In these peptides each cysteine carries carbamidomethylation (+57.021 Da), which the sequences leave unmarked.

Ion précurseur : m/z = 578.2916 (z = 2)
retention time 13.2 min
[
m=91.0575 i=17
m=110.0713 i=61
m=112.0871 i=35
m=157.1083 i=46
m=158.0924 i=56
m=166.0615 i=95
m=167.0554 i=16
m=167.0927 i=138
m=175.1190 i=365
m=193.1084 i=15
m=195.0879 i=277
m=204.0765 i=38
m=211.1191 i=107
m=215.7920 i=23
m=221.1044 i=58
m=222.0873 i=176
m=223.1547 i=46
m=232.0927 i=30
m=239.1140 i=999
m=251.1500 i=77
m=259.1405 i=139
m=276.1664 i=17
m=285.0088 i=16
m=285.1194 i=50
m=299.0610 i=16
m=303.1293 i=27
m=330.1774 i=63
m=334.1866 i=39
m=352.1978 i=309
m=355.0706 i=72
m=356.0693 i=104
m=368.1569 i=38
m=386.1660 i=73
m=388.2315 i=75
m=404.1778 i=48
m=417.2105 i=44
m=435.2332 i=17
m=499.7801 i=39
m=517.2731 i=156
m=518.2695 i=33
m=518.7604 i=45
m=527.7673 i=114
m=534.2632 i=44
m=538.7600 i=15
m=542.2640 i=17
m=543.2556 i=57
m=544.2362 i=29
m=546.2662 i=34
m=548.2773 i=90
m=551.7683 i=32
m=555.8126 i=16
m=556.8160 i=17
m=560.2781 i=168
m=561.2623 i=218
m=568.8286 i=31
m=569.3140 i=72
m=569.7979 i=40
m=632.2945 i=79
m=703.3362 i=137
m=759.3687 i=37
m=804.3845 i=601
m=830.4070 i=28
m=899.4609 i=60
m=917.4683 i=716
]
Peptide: THLTADEAAAR
Match confidence: very strong
Formula: C47H78N16O18
Protein match: Glutamate decarboxylase (gadB, Q0RTP2)
Species: Frankia alni
Measured neutral mass: 1154.569 Da
Fragment annotation:
Imm-H	110.0713
Imm-R-NH3	112.0871
y1-H2O	157.1083
y1-NH3	158.0924
y1	175.1190
a2	211.1191
b2-H2O	221.1044
int(HL-CO)	223.1547
b2	239.1140
int(HL)	251.1500
y5++	259.1405
b3-H2O	334.1866
b3	352.1978
y4	388.2315
b4-H2O	435.2332
y5	517.2731
y10-H2O++	518.7604
y10++	527.7673
y6	632.2945
y7	703.3362
y8	804.3845
y9-H2O	899.4609
y9	917.4683

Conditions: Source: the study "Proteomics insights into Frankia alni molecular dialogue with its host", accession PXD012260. Sampled organism(s): Frankia alni ACN14a. Sample details: strain: ACN14a. The proteins underwent trypsin digestion. The instrument used was Q Exactive.